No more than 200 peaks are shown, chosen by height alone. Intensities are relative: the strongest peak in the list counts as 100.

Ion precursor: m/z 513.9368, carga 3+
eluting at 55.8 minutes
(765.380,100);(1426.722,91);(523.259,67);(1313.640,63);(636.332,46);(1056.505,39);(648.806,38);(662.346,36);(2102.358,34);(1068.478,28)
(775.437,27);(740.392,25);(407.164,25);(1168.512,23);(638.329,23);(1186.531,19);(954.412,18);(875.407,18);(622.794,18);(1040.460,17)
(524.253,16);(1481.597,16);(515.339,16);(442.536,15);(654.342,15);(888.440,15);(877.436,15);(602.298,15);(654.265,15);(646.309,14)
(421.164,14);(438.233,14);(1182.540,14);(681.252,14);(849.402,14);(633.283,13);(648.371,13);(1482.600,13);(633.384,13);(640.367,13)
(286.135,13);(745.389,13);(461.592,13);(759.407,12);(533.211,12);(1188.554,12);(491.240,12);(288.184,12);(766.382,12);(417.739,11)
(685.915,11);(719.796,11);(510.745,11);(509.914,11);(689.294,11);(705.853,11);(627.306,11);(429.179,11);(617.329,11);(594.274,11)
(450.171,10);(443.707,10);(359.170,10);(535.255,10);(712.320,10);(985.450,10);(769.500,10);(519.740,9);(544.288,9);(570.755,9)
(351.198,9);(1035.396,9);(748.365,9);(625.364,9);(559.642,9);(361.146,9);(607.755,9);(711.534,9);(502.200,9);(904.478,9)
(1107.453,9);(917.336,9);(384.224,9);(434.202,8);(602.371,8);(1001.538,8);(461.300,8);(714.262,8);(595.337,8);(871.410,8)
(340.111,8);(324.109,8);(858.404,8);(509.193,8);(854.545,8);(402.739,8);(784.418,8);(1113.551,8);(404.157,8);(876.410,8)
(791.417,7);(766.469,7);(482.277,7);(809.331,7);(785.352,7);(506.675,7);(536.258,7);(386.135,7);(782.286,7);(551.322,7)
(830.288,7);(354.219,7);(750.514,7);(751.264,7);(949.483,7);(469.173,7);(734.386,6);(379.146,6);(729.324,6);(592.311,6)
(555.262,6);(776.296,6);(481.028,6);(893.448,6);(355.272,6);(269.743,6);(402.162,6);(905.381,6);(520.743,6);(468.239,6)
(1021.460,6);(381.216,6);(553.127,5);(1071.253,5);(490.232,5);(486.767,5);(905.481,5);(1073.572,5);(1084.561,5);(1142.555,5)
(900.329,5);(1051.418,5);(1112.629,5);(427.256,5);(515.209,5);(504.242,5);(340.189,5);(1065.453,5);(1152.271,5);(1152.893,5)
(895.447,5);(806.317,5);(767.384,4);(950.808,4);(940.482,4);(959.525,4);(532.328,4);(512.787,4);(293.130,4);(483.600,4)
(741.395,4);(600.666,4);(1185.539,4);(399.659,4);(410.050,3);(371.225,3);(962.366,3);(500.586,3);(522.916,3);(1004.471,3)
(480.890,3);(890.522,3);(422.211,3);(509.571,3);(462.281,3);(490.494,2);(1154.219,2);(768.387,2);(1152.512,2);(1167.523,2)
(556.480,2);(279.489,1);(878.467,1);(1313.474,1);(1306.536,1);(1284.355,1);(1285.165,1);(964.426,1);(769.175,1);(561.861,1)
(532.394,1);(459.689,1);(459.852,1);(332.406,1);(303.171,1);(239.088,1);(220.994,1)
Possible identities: {"LLKEYQELM(+31.99)NVK": 0.85}
Modifications: dioxidation on M9
Monoisotopic mass: 1538.8014 Da
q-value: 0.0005
Assigned peaks:
mz,ion
355.27,b3
490.23,int LM(+31.99)NV
523.26,y4
636.33,y5
648.81,y10-NH3(2+)
765.38,y6
766.38,y6 isotope
767.38,y6 2nd isotope
768.39,y6 3rd isotope
775.44,b6
893.45,y7
904.48,b7
905.48,b7 isotope
1056.51,y8
1167.52,y9-H2O
1168.51,y9-NH3
1185.54,y9
1313.64,y10
1426.72,y11

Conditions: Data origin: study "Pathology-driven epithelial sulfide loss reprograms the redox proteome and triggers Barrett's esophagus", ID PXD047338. The biological source of the sample is Homo sapiens. Sample conditions: material: esophageal biopsy. The protease here was trypsin. The instrument in this experiment was timsTOF Pro 2.